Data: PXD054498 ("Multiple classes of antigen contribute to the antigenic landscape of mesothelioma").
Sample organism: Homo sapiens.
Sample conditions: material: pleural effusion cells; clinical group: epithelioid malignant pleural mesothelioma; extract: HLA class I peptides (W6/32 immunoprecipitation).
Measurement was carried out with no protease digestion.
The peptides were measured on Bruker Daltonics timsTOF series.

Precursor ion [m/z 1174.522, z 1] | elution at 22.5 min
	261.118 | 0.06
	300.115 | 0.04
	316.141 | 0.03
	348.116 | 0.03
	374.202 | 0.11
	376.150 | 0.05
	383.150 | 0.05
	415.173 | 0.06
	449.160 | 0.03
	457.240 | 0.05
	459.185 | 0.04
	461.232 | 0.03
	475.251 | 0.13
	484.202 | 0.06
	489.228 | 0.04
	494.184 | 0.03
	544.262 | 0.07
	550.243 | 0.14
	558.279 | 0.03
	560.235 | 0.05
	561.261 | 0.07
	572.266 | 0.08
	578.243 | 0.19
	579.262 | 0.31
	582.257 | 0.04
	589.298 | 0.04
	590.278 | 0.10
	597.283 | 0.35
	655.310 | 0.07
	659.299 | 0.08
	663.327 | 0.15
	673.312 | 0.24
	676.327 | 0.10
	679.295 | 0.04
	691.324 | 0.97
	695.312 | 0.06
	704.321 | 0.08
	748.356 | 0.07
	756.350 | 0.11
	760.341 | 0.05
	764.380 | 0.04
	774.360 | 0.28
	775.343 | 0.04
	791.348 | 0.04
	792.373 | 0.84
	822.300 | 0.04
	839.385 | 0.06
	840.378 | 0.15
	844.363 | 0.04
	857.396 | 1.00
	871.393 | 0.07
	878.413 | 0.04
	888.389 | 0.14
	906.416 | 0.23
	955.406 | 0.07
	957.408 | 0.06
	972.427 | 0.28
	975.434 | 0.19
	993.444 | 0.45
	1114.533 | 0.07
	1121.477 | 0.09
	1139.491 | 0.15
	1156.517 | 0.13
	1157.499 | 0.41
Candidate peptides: {"TTDPYLTNSY": 0.99}
Modified residues: none; Molecular formula: C52H75N11O20; Monoisotopic mass: 1173.5190 Da; Explained intensity: 81%; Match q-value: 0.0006; Neutral mass: 1173.515 Da; Order not fixed by the main ion series: none
Peak labels: internal PY 261.118, internal PYL 374.202, internal DPY 376.150, y3 383.150, b4 415.173, internal PYLT 475.251, y4 484.202, internal DPYL 489.228, a5 550.243, b5-H2O 560.235, b5 578.243, y5-H2O 579.262, internal PYLTN 589.298, y5 597.283, a6 663.327, b6-H2O 673.312, internal PYLTNS 676.327, b6 691.324, y6 760.341, a7 764.380, b7-H2O 774.360, b7 792.373, y7-H2O 839.385, y7-NH3 840.378, y7 857.396, a8 878.413, b8-H2O 888.389, b8 906.416, y8-NH3 955.406, y8 972.427, b9-H2O 975.434, b9 993.444, precursor-H2O 1156.517, precursor-NH3 1157.499